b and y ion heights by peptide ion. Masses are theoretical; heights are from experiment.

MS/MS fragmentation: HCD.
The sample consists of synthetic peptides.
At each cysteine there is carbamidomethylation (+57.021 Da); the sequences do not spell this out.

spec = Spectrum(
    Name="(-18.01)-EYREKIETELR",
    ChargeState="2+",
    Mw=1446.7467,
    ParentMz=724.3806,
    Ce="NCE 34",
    peakList=[(175.119, 480, "y1"), (275.103, 40, "b2"), (288.203, 999, "y2"), (417.246, 30, "y3"), (431.204, 130, "b3"), (444.761, 20, "y7++"), (465.738, 10, "b7++"), (509.282, 10, "y8++"), (516.261, 10, "b8++"), (518.293, 250, "y4"), (560.246, 70, "b4"), (580.783, 30, "b9++"), (587.333, 20, "y9++"), (637.325, 30, "b10++"), (647.336, 190, "y5"), (688.341, 80, "b5"), (760.420, 180, "y6"), (801.425, 40, "b6"), (888.515, 130, "y7"), (930.468, 190, "b7"), (1017.557, 110, "y8"), (1031.516, 30, "b8"), (1160.558, 470, "b9"), (1273.642, 100, "b10")]
)

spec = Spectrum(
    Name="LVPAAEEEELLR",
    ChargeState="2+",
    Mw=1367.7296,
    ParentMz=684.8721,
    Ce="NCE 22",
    peakList=[(213.160, 40, "b2"), (578.796, 999, "y10++"), (917.457, 10, "y7"), (988.495, 20, "y8"), (1156.584, 80, "y10")]
)

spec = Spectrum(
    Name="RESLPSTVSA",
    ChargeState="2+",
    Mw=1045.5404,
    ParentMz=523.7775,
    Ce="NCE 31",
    peakList=[(177.087, 769, "y2"), (276.155, 50, "y3"), (292.164, 70, "b5++"), (377.203, 260, "y4"), (386.203, 30, "b7++"), (435.738, 20, "b8++"), (479.254, 100, "b9++"), (486.267, 410, "b4"), (561.288, 50, "y6"), (670.352, 170, "b6"), (771.400, 999, "b7"), (870.468, 749, "b8")]
)

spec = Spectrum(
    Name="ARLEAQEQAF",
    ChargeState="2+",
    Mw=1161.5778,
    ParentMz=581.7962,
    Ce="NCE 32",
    peakList=[(166.086, 759, "y1"), (228.146, 70, "b2"), (237.123, 350, "y2"), (271.158, 40, "b5++"), (335.188, 200, "b6++"), (341.230, 30, "b3"), (365.182, 20, "y3"), (399.709, 320, "b7++"), (463.738, 40, "b8++"), (470.272, 350, "b4"), (499.257, 200, "b9++"), (541.309, 450, "b5"), (669.368, 999, "b6"), (798.410, 909, "b7"), (926.469, 779, "b8"), (997.506, 280, "b9")]
)

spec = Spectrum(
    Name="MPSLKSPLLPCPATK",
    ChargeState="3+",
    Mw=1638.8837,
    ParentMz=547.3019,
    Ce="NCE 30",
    peakList=[(147.113, 40, "y1"), (229.101, 30, "b2"), (248.160, 40, "y2"), (337.171, 410, "y6++"), (371.202, 60, "b7++"), (393.713, 40, "y7++"), (416.250, 370, "y4"), (427.744, 90, "b8++"), (429.217, 20, "b4"), (484.286, 50, "b9++"), (557.312, 50, "b5"), (576.281, 80, "y5"), (606.344, 30, "y11++"), (644.344, 30, "b6"), (673.334, 999, "y6"), (706.403, 50, "y13++"), (754.929, 220, "y14++"), (786.418, 100, "y7"), (854.480, 210, "b8"), (967.565, 90, "b9"), (996.555, 100, "y9"), (1083.587, 70, "y10")]
)

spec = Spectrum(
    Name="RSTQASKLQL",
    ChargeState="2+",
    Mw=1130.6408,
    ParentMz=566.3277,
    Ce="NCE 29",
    peakList=[(244.140, 40, "b2"), (260.160, 539, "y2"), (373.245, 170, "y3"), (436.751, 370, "b8++"), (473.247, 140, "b4"), (500.780, 979, "b9++"), (501.340, 40, "y4"), (544.284, 450, "b5"), (588.372, 60, "y5"), (631.316, 400, "b6"), (759.411, 649, "b7"), (872.495, 999, "b8"), (975.547, 40, "y9")]
)

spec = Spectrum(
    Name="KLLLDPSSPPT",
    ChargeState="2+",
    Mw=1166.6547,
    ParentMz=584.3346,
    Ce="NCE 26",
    peakList=[(217.118, 210, "y2"), (242.186, 10, "b2"), (314.171, 999, "y3"), (355.270, 30, "b3"), (401.203, 50, "y4"), (468.354, 90, "b4"), (476.279, 20, "b9++"), (524.805, 30, "b10++"), (583.381, 160, "b5"), (585.288, 100, "y6"), (700.315, 40, "y7"), (767.466, 50, "b7"), (854.498, 579, "b8"), (951.551, 80, "b9")]
)

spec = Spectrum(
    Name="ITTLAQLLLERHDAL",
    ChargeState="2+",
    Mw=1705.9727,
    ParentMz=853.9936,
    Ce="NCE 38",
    peakList=[(215.139, 500, "b2"), (316.187, 403, "b3"), (455.225, 177, "y4"), (611.326, 467, "y5"), (740.369, 483, "y6"), (853.453, 886, "y7"), (966.537, 999, "y8"), (1079.621, 677, "y9"), (1207.679, 822, "y10"), (1278.716, 919, "y11"), (1391.801, 258, "y12")]
)

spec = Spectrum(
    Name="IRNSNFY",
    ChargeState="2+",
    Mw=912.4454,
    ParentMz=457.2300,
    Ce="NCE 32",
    peakList=[(182.081, 450, "y1"), (270.192, 60, "b2"), (293.159, 30, "b5++"), (329.150, 80, "y2"), (366.693, 40, "b6++"), (384.235, 50, "b3"), (471.267, 90, "b4"), (585.310, 999, "b5"), (644.267, 20, "y5"), (732.379, 260, "b6"), (800.369, 30, "y6")]
)

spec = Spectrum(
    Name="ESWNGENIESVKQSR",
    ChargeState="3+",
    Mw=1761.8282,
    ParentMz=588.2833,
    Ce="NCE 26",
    peakList=[(175.119, 10, "y1"), (217.082, 40, "b2"), (262.151, 20, "y2"), (352.706, 60, "y6++"), (390.210, 40, "y3"), (417.227, 70, "y7++"), (473.769, 70, "y8++"), (518.305, 40, "y4"), (530.791, 270, "y9++"), (595.312, 160, "y10++"), (617.373, 10, "y5"), (623.823, 999, "y11++"), (680.844, 819, "y12++"), (704.405, 60, "y6"), (773.884, 250, "y13++"), (817.400, 50, "y14++"), (833.448, 80, "y7"), (946.532, 20, "y8"), (1060.575, 20, "y9")]
)

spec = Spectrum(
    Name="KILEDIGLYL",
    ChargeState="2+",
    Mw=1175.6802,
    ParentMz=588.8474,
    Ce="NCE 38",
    peakList=[(132.102, 589, "y1"), (242.186, 50, "b2"), (295.165, 999, "y2"), (355.270, 120, "b3"), (484.313, 120, "b4"), (599.340, 320, "b5"), (712.424, 100, "b6"), (769.445, 579, "b7"), (882.529, 330, "b8"), (1045.593, 30, "b9")]
)